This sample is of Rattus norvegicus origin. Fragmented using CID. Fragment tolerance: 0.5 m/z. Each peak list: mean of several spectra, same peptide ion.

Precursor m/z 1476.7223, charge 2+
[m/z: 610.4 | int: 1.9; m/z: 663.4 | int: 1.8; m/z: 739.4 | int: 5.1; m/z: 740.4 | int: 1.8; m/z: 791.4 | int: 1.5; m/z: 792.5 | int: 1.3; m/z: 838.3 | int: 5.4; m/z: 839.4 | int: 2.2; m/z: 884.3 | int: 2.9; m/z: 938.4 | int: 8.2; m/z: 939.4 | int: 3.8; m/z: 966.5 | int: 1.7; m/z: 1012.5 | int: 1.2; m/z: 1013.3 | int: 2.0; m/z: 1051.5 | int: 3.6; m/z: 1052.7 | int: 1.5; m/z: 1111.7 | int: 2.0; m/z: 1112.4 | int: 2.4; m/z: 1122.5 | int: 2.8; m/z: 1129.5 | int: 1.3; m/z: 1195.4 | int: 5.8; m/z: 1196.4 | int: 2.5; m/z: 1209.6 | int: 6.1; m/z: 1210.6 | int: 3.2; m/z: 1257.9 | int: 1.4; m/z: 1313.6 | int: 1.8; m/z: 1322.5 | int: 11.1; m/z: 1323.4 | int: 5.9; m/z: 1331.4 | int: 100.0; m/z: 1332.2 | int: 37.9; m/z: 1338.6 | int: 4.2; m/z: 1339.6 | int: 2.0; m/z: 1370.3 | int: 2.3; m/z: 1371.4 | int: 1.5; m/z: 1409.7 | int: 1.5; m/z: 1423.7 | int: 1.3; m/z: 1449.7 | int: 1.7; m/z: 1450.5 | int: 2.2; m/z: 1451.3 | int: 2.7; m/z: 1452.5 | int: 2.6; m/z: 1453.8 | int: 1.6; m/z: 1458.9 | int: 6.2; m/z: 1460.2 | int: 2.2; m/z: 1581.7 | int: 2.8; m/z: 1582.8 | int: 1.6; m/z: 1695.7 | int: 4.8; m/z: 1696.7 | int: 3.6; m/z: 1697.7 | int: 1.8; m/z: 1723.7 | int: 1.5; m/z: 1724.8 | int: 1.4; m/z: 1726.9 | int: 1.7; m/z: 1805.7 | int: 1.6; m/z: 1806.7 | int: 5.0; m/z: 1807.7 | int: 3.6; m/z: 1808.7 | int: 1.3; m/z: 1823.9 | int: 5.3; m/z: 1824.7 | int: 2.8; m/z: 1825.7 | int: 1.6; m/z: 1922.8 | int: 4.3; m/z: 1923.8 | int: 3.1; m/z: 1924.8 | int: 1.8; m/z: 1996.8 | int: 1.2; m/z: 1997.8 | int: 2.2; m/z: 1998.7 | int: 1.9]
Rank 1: QYPPSTQVEVQNDGAESAIFQQLFQK
How sure: 99%
Bond coverage: 10 of 25
Ion assignments:
884.3,b8-NH3
938.4,y7
939.4,y7 isotope
1013.3,b9-NH3
1051.5,y8
1052.7,y8 isotope
1112.4,b10-NH3
1122.5,y9
1129.5,b10
1209.6,y10
1210.6,y10 isotope
1322.5,y24-H2O^2+ or y24-NH3^2+
1331.4,y24^2+
1338.6,y11
1339.6,y11 isotope
1581.7,y14
1582.8,y14 isotope
1695.7,y15
1696.7,y15 isotope
1806.7,y16-NH3
1807.7,y16-NH3 isotope
1823.9,y16
1922.8,y17
1923.8,y17 isotope
1996.8,b19-H2O
1997.8,b19-NH3
1998.7,b19-NH3 isotope